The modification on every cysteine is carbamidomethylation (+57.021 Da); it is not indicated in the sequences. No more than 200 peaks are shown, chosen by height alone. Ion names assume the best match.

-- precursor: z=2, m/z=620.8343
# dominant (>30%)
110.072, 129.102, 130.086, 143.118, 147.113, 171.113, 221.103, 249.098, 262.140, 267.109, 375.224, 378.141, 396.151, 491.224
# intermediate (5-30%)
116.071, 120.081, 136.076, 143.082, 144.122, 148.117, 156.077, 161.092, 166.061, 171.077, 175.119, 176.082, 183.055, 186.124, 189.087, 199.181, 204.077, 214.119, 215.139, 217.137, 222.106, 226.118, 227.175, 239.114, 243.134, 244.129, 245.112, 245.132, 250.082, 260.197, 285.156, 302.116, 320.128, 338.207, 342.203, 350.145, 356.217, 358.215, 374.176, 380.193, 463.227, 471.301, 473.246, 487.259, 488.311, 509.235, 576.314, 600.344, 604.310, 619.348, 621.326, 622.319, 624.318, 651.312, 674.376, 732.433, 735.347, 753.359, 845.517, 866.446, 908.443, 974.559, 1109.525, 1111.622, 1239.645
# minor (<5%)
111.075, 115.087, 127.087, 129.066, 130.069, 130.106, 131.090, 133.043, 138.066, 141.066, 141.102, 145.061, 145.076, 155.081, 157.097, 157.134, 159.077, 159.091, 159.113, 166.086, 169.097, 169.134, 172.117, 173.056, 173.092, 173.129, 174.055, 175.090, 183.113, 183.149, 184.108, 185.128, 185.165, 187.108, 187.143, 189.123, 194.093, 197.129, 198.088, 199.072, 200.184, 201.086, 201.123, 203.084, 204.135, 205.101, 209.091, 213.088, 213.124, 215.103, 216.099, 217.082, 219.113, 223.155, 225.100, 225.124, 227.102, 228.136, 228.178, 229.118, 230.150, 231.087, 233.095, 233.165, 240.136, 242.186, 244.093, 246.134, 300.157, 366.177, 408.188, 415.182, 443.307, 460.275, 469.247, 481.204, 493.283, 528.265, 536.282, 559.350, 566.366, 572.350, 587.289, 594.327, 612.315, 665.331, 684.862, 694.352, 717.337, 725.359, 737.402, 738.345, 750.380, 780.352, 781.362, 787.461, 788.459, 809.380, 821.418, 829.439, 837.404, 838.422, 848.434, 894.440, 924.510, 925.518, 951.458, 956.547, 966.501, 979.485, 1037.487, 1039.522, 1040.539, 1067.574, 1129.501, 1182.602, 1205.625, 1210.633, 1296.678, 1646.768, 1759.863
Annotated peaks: y1 (147.113); y2 (262.140); y3 (375.224); y4 (488.311); y6 (732.433); y7 (845.517); y8 (974.559); y9 (1111.622); b2 (267.109); b3 (396.151); b4 (509.235); b6 (753.359); b7 (866.446); y1-H2O (129.102); y1-NH3 (130.086); y2-H2O (244.129); y2-NH3 (245.112); y8-H2O (956.547); b2-H2O (249.098); b3-H2O (378.141); b4-H2O (491.224); b5-H2O (604.310); b6-H2O (735.347); b7-H2O (848.434); a2 (239.114); parent-NH3++ (612.315); internal-LI-CO (199.181); internal-LD-CO (201.123); internal-EL-CO (215.139); internal-IM-CO (217.137); internal-EL-H2O (225.124); internal-LI (227.175); internal-LD (229.118); internal-EL (243.134); internal-IM (245.132); internal-ELI-H2O (338.207); internal-LLD (342.203); internal-ELI (356.217); internal-LIM (358.215); internal-HEL (380.193); internal-LIML (471.301); internal-MLLD (473.246); internal-ELIM (487.259); immonium H (110.072); immonium H isotope (111.075); y1-H2O isotope (130.106); y1-NH3 isotope (131.090); y1 isotope (148.117); internal-LI-CO isotope (200.184); internal-LI isotope (228.178); internal-IM isotope (246.134)
Top candidate: EHELIMLLDK
Estimated probability: 0.99
Mods: none; Molecular formula: C55H93N13O17S; Theoretical neutral mass: 1239.6533 Da; Intensity explained: 57%; Bonds covered: 8 of 9; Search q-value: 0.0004; Observed mass: 1239.654 Da; Stretches of unproven order: I5-M6

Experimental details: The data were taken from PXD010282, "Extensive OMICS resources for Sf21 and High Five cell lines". Species listed for the study: Spodoptera frugiperda and Trichoplusia ni. The sample: strain: Sf21; material: cells; extract: tryptic peptides, high pH reversed-phase prefractionated; method: MaxQuant Andromeda peak list, HCD FTMS. Cleavage enzyme: trypsin. Where isotope peaks gave a fragment's charge, it was converted to its singly charged m/z.